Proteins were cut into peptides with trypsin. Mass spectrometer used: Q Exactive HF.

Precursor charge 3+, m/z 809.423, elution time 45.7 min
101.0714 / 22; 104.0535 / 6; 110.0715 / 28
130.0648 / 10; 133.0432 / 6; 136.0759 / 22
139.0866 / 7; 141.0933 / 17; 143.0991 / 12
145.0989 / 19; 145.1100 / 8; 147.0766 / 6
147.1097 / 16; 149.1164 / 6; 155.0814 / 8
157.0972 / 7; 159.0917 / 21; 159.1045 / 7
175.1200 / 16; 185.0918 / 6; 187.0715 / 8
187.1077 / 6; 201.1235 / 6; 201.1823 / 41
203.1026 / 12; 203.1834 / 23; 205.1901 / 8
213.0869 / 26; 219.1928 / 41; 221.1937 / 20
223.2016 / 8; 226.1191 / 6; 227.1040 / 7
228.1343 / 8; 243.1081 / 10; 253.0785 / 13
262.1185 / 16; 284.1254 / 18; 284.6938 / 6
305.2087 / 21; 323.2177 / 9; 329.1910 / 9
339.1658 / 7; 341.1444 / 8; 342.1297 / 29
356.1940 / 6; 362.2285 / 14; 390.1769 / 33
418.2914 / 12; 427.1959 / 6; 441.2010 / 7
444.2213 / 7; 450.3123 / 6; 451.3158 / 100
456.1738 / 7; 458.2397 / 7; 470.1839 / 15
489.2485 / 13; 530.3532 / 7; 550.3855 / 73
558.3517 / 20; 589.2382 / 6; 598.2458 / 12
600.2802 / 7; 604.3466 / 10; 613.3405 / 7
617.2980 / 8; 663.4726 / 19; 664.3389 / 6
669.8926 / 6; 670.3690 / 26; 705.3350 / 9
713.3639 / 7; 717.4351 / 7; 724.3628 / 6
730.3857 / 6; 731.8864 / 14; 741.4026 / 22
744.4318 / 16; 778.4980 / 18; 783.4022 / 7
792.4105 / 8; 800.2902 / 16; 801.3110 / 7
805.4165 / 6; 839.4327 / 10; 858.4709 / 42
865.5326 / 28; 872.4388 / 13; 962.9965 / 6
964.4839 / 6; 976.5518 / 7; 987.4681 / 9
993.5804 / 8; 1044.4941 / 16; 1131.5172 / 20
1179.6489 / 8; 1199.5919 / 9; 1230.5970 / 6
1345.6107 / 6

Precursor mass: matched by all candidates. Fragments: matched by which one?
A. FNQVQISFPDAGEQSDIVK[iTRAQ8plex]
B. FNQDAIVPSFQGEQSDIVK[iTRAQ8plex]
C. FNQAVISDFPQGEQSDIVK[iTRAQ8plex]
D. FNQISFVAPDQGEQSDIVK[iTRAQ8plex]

A, peptide FNQVQISFPDAGEQSDIVK[iTRAQ8plex]. Matching b and y ions: 15 for A, 9 for B, 9 for C and 9 for D.

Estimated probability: 99%
Ion assignments: imm. Q 101.0714, b2 262.1185, int PDA 284.1254, int PDAG 341.1444, int QVQ 356.1940, b3 390.1769, y1 451.3158, int PDAGE 470.1839, b4 489.2485, y2 550.3855, int PDAGEQ 598.2458, b5-NH3 600.2802, b5 617.2980, y3 663.4726, b6-NH3 713.3639, b6 730.3857, y11²⁺ 731.8864, y4 778.4980, y12²⁺ 805.4165, y5 865.5326, b8 964.4839, y6-NH3 976.5518, y6 993.5804, b9-NH3 1044.4941, y8 1179.6489, b11-NH3 1230.5970